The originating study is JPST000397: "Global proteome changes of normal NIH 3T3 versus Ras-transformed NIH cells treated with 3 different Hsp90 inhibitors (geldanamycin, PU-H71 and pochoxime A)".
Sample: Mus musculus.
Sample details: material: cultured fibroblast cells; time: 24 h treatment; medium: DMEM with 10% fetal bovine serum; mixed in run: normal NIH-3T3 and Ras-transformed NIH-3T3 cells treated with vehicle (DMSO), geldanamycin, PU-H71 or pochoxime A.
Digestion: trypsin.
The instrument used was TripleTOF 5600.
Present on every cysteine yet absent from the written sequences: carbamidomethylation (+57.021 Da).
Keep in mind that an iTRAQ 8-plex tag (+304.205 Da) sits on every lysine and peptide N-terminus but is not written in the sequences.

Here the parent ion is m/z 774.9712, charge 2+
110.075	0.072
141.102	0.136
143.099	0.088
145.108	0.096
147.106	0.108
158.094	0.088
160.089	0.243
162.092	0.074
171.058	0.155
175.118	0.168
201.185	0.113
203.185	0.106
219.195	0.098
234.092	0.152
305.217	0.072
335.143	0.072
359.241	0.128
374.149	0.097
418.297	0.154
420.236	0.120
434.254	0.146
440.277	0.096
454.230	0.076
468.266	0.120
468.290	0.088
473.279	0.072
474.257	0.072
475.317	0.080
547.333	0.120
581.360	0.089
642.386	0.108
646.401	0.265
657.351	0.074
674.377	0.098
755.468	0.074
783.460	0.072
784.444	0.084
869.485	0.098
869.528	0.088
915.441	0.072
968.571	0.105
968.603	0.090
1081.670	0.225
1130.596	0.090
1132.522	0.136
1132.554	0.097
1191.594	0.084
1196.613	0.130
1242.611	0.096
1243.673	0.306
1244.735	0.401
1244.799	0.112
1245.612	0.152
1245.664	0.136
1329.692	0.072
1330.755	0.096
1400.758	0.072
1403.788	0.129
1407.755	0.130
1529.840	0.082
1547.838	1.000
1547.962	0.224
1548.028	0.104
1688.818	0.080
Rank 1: YIVQVSPLGIR
P(correct): 0.99
Close rivals: none close
Modifications: only the fixed ones
Formula: C65[13C]7H121N18[15N]O18
Mass error: -4.1 ppm
Cleavages seen: 5 of 10
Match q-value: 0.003
Organism: Mus musculus
Stretches of unproven order: Q4-V5, S6-I10
Peak identities:
110.075	0.072 unknown
141.102	0.136 unknown
143.099	0.088 unknown
145.108	0.096 unknown
147.106	0.108 unknown
158.094	0.088 y1-NH3
160.089	0.243 unknown
162.092	0.074 unknown
171.058	0.155 unknown
175.118	0.168 y1
201.185	0.113 unknown
203.185	0.106 unknown
219.195	0.098 unknown
234.092	0.152 unknown
305.217	0.072 unknown
335.143	0.072 unknown
359.241	0.128 unknown
374.149	0.097 unknown
418.297	0.154 unknown
420.236	0.120 unknown
434.254	0.146 unknown
440.277	0.096 a1
454.230	0.076 unknown
468.266	0.120 unknown
468.290	0.088 unknown
473.279	0.072 unknown
474.257	0.072 unknown
475.317	0.080 unknown
547.333	0.120 unknown
581.360	0.089 b2
642.386	0.108 y6
646.401	0.265 unknown
657.351	0.074 unknown
674.377	0.098 unknown
755.468	0.074 unknown
783.460	0.072 unknown
784.444	0.084 unknown
869.485	0.098 unknown
869.528	0.088 y8
915.441	0.072 unknown
968.571	0.105 unknown
968.603	0.090 y9
1081.670	0.225 y10
1130.596	0.090 unknown
1132.522	0.136 unknown
1132.554	0.097 unknown
1191.594	0.084 unknown
1196.613	0.130 unknown
1242.611	0.096 unknown
1243.673	0.306 unknown
1244.735	0.401 b9-NH3
1244.799	0.112 unknown
1245.612	0.152 unknown
1245.664	0.136 unknown
1329.692	0.072 unknown
1330.755	0.096 unknown
1400.758	0.072 unknown
1403.788	0.129 unknown
1407.755	0.130 unknown
1529.840	0.082 unknown
1547.838	1.000 unknown
1547.962	0.224 unknown
1548.028	0.104 unknown
1688.818	0.080 unknown